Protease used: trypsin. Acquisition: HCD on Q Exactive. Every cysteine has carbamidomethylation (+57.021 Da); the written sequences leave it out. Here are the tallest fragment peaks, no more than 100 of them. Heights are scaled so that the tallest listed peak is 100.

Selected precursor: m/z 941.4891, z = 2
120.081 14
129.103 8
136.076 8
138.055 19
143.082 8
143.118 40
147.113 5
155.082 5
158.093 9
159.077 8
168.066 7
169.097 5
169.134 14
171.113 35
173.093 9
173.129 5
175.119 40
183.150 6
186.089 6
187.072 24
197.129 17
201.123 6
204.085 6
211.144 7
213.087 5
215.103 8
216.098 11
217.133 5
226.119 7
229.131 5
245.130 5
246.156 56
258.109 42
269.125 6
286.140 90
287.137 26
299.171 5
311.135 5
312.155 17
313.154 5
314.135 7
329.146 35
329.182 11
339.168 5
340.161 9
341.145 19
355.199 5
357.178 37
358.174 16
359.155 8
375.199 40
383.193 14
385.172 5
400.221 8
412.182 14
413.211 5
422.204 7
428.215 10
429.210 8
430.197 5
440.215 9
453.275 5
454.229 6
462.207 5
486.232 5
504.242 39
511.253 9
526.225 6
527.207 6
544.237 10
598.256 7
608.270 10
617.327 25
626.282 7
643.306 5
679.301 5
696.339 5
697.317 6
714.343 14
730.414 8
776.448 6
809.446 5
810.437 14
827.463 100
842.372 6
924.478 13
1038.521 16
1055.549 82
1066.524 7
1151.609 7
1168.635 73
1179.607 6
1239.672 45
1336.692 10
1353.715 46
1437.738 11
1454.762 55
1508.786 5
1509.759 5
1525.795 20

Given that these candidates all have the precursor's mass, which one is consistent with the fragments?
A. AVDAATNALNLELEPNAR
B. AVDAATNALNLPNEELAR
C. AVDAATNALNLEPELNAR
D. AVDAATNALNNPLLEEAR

D, sequence AVDAATNALNNPLLEEAR. Matched b and y ions per candidate: 14 for A, 16 for B, 14 for C and 19 for D.

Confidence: near certain, 99%
What each peak is:
mz,ion
175.12,y1
246.16,y2
375.20,y3
504.24,y4
617.33,y5
730.41,y6
827.46,y7
1055.55,y9
1168.64,y10
1239.67,y11
1353.72,y12
1454.76,y13
1525.80,y14
171.11,b2
286.14,b3
357.18,b4
428.22,b5
643.31,b7
714.34,b8
158.09,y1-NH3
229.13,y2-NH3
358.17,y3-NH3
486.23,y4-H2O
809.45,y7-H2O
810.44,y7-NH3
924.48,y8-NH3
1038.52,y9-NH3
1151.61,y10-NH3
1336.69,y12-NH3
1437.74,y13-NH3
1508.79,y14-NH3
339.17,b4-H2O
511.25,b6-H2O
626.28,b7-NH3
696.34,b8-H2O
697.32,b8-NH3
143.12,a2
329.18,a4
400.22,a5
143.08,internal AA
155.08,internal AT-H2O
159.08,internal DA-CO
173.09,internal AT
183.15,internal PL-CO
186.09,internal NA
187.07,internal DA
211.14,internal PL
215.10,internal VD
216.10,internal TN
258.11,internal DAA
269.13,internal ATN-H2O
287.14,internal ATN
299.17,internal NAL
359.16,internal DAAT
453.28,internal PLLE